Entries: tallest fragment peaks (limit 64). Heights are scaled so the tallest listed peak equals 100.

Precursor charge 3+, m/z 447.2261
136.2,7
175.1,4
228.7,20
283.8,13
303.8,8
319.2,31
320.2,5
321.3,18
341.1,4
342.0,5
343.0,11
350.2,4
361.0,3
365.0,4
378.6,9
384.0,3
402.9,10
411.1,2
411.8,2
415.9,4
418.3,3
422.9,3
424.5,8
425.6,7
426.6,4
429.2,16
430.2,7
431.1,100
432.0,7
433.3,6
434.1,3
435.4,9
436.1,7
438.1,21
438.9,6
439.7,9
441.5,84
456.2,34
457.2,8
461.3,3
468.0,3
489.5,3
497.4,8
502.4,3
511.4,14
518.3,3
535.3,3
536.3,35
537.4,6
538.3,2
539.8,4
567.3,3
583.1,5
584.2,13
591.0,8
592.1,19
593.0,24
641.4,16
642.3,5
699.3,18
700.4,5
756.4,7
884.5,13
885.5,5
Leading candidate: [+304.2071]-SSGYGQHGSR [almost certain]
Modified residues: a TMTpro tag on the N-terminus
Elemental formula: C49[13C]7H87N17[15N]2O19
Error: -2.7 ppm
Matched intensity: 66%
Cleavages seen: 8 of 9
Order not fixed by the main ion series: S1-S2
Peaks accounted for:
431.1  y(8)²⁺
441.5  prec-H2O³⁺
536.3  b(3)
456.2  y(4)
319.2  y(3)
228.7  y(4)²⁺
699.3  b(4)
321.3  y(6)²⁺
641.4  y(6)
511.4  b(7)²⁺
283.8  y(5)-H2O²⁺
584.2  y(5)
884.5  b(6)
402.9  y(7)²⁺
378.6  b(5)²⁺
457.2  y(4) M+1
756.4  b(5)
136.2  imm(Y)
537.4  b(3) M+1
885.5  b(6) M+1
700.4  b(4) M+1
642.3  y(6) M+1
539.8  b(8)²⁺
175.1  y(1)
567.3  y(5)-NH3
518.3  b(3)-H2O
461.3  b(2)-H2O

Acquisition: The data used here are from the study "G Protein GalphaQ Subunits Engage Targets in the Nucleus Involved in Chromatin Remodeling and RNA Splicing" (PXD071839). Species: Homo sapiens. The sample: strain: HEK293A; material: cells; extract: streptavidin pulldown of biotinylated proteins; multiplexed conditions: Galphaq(Q209L)-TurboID, Galphaq(wild type)-TurboID, TurboID-CaaX control. The sample was digested using trypsin. Run on Orbitrap Fusion, fragmented with CID. The fragment scans are low resolution (about ±0.5 m/z).